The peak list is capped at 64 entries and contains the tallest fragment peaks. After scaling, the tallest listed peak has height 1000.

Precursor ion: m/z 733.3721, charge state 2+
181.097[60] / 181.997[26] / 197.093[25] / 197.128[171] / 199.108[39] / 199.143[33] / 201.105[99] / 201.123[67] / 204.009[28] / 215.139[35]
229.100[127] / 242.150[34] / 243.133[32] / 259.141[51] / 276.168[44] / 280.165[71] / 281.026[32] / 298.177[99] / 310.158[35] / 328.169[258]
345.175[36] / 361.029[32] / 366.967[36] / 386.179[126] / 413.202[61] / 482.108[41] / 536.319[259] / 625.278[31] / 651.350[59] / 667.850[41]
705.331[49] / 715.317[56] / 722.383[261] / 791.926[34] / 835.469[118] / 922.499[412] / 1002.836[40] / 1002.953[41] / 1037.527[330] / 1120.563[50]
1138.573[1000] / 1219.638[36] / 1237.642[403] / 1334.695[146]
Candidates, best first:
1. MPVTDSIADFITR (very strong)
Backbone bonds with an ion: 10 of 12
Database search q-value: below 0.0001
Protein: Small ribosomal subunit protein uS8 (rpsH, P59031)
Location: 1-13
Observed mass: 1464.730 Da
Fragment annotation:
y10 1138.573
y8 922.499
y11 1237.642
y9 1037.527
y6 722.383
y4 536.319
b3 328.169
int PV 197.128
y12 1334.695
b2 229.100
y7 835.469
a2 201.105
int PVT 298.177
int PVT-H2O 280.165
int VT 201.123
int PVTD 413.202
y5 651.350
y2-NH3 259.141
y10-H2O 1120.563
y2 276.168
y12(2+) 667.850
y11-H2O 1219.638
int IT 215.139
b3-H2O 310.158

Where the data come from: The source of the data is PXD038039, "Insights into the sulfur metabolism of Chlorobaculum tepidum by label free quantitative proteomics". The sample originates from Chlorobaculum tepidum TLS. The sample: material: whole cell lysate; time: 40 hours post incubation. The sample was digested using trypsin. Ion dissociation was performed by HCD.